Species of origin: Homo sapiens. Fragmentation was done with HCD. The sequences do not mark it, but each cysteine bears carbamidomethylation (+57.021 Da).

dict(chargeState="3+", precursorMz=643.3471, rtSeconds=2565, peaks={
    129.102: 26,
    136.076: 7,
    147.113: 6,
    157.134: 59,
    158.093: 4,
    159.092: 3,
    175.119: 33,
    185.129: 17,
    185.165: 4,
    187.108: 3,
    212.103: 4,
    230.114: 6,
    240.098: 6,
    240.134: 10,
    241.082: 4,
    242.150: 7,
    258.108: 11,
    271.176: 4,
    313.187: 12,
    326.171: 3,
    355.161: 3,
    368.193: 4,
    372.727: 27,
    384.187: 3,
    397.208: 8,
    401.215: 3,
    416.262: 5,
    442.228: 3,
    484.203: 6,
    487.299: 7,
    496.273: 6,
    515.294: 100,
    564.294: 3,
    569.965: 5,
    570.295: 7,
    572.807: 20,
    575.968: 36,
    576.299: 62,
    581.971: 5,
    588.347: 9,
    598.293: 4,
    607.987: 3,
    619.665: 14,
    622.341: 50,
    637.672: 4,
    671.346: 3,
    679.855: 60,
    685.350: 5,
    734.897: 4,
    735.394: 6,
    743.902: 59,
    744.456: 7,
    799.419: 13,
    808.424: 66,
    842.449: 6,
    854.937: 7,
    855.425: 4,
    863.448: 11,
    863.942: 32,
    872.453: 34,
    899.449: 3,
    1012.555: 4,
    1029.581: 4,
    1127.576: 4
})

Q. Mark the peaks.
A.
mz,ion
157.134,a(2)
158.093,y(1)-17
175.119,y(1)
185.129,b(2)
212.103,internal-TAG-18
230.114,internal-TAG
240.098,internal-QE-18
242.150,internal-LQ
258.108,internal-QE
271.176,y(2)-17
313.187,b(3)
372.727,y(7)^2+
416.262,y(4)
442.228,b(4)
487.299,y(5)
515.294,y(10)^2+
564.294,y(11)-17^2+
572.807,y(11)^2+
581.971,y(16)^3+
588.347,y(6)
619.665,y(17)^3+
622.341,y(12)^2+
637.672,parent-17^3+
671.346,y(13)-17^2+
679.855,y(13)^2+
685.350,b(6)
734.897,y(14)-18^2+
735.394,y(14)-17^2+
743.902,y(14)^2+
799.419,y(15)-18^2+
808.424,y(15)^2+
842.449,y(8)-17
863.448,y(16)-18^2+
863.942,y(16)-17^2+
872.453,y(16)^2+
899.449,b(8)
1012.555,y(10)-17
1029.581,y(10)
1127.576,y(11)-17

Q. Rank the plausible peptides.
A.
- ALQEKDVDGLDRTAGAIR, confident, 99%